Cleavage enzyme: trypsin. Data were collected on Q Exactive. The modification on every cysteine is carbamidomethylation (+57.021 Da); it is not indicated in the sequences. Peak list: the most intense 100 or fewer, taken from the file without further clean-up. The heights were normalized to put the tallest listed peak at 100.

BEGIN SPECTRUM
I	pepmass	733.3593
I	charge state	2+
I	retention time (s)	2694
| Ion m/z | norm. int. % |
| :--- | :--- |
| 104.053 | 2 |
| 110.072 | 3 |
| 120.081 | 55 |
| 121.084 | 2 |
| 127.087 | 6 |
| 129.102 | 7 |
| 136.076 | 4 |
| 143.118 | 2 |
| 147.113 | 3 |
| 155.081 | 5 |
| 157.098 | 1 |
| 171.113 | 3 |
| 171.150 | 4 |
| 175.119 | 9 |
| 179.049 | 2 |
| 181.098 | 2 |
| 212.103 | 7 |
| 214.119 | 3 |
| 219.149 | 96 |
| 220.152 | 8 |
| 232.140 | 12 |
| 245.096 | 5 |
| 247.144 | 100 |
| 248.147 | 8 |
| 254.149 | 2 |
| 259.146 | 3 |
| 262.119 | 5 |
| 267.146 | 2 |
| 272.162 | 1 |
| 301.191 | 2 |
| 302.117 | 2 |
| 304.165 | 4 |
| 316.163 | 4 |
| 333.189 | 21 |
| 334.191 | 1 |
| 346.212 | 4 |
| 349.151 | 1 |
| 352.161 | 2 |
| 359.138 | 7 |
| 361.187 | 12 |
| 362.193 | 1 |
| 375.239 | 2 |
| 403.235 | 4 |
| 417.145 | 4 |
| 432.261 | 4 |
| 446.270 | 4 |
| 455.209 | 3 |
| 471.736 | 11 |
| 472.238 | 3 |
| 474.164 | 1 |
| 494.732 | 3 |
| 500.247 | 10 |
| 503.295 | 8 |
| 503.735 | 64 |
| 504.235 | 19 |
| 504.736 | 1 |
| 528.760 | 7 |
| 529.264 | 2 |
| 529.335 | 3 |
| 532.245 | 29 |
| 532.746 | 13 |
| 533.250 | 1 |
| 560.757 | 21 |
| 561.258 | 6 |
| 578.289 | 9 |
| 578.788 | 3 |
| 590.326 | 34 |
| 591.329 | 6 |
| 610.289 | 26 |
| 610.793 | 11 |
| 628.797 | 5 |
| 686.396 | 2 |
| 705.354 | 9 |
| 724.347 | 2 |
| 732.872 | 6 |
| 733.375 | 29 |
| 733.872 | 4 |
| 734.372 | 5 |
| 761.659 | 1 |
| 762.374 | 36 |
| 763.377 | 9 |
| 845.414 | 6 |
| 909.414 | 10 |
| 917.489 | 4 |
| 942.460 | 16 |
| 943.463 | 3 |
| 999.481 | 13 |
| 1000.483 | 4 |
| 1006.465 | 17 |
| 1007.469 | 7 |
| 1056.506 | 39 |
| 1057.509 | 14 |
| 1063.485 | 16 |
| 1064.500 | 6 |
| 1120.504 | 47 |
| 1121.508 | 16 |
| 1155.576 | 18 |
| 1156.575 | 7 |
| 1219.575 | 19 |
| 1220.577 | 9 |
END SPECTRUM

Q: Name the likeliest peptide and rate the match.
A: FVVGGPM(ox)GDSGLTGR (confident, 99%)

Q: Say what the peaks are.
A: b2+ = 247.144, a2+ = 219.149, y10++ = 503.735, imm. F = 120.081, y12+ = 1120.504, y12-CH4SO+ = 1056.506, y8+ = 762.374, y6+ = 590.326, y11++ = 532.245, y13++ = 610.289, y12++ = 560.757, y3+ = 333.189, y10++ 13C = 504.235, y13+ = 1219.575, y13-CH4SO+ = 1155.576, y10+ = 1006.465, y11+ = 1063.485, y10-CH4SO+ = 942.460, y12+ 13C = 1121.508, y12-CH4SO+ 13C = 1057.509, y11-CH4SO+ = 999.481, y11++ 13C = 532.746, y2+ = 232.140, y13++ 13C = 610.793, y10-CH4SO++ = 471.736, y9+ = 909.414, y11-CH4SO++ = 500.247, y13-CH4SO++ = 578.289, y7+ = 705.354, y1+ = 175.119, y8+ 13C = 763.377, y13+ 13C = 1220.577, y5+ = 503.295, a2+ 13C = 220.152, b2+ 13C = 248.147, internal VG-CO = 129.102, y13-CH4SO+ 13C = 1156.575, y12-CH4SO++ = 528.760, internal GGPM(ox) = 359.138, y10+ 13C = 1007.469, internal GGP = 212.103, y9-CH4SO+ = 845.414, internal GP-CO = 127.087, y6+ 13C = 591.329, y12++ 13C = 561.258, internal PM(ox) = 245.096, internal GP = 155.081, y11-CH4SO+ 13C = 1000.483, b4+ = 403.235, internal PM(ox)GD = 417.145, y3-NH3+ = 316.163, b3+ = 346.212, y4+ = 446.270, y10-CH4SO+ 13C = 943.463, y10-CH4SO++ 13C = 472.238, y13-CH4SO++ 13C = 578.788, internal GL = 171.113, internal VGG = 214.119, y9++ = 455.209, y10-H2O++ = 494.732, y12-CH4SO++ 13C = 529.264, p-H2O++ = 724.347, internal GL-CO = 143.118, a4+ = 375.239, imm. F 13C = 121.084, internal GPM(ox) = 302.117, imm. M = 104.053, internal GLT-H2O = 254.149, y11++ 13C2 = 533.250, internal VG = 157.098, internal GLT = 272.162, y10++ 13C2 = 504.736, y3+ 13C = 334.191

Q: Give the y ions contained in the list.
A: y1, y2, y3, y4, y5, y6, y7, y8, y9, y10, y11, y12 and y13.

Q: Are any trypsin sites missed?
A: None present.

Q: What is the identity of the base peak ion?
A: m/z 247.144 is due to b2+, that is, the first 2 residues (FV), charge 1+.

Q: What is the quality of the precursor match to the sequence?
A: The theoretical value, m/z 733.3588, yields a relative error of +0.6 ppm.